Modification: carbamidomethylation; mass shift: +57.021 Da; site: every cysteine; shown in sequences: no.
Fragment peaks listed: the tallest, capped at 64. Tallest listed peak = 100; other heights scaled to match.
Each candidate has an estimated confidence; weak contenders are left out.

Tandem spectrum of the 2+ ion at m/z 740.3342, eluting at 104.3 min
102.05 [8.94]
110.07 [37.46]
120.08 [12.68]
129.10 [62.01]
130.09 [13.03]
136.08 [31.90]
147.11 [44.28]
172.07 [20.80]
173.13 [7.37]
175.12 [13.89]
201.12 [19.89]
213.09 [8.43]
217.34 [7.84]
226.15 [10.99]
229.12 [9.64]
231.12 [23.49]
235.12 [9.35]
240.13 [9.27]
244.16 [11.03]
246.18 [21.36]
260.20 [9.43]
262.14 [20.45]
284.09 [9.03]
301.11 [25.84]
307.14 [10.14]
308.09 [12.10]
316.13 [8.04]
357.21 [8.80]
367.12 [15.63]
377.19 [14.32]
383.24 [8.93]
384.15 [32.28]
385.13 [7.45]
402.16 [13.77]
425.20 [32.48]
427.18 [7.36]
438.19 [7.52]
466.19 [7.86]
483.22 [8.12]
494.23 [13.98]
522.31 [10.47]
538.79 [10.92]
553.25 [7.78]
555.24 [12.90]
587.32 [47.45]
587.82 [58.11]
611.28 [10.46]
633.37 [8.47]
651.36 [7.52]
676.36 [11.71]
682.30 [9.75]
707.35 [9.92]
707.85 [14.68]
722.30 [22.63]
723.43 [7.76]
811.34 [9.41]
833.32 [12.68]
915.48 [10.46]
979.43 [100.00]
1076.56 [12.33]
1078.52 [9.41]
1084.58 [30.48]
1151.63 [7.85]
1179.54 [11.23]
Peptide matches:
1. NGETVPAEEQYDK, 0.99
Mods: none | Chemical formula: C62H94N16O26 | Calculated mass: 1478.6525 Da | Mass error: +0.9 ppm | Share of listed intensity explained: 44% | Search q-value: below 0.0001 | Source protein: Kinesin-like protein (kif5ba, A0A8M2BJ79) | Species: Danio rerio
Assignments: 102.05 [E immonium], 129.10 [y1-H2O], 130.09 [y1-NH3], 136.08 [Y immonium], 147.11 [y1], 172.07 [b2], 262.14 [y2], 284.09 [b3-NH3], 301.11 [b3], 384.15 [b4-H2O], 385.13 [b4-NH3], 402.16 [b4], 425.20 [y3], 427.18 [int. PAEE], 483.22 [b5-H2O], 553.25 [y4], 555.24 [int. PAEEQ], 682.30 [y5], 811.34 [y6], 979.43 [y8], 1179.54 [y10]

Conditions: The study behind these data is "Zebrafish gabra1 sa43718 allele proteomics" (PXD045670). Organism of origin: Danio rerio. Sample details: material: whole brain homogenate. Proteins were digested with trypsin. Source instrument: Q Exactive.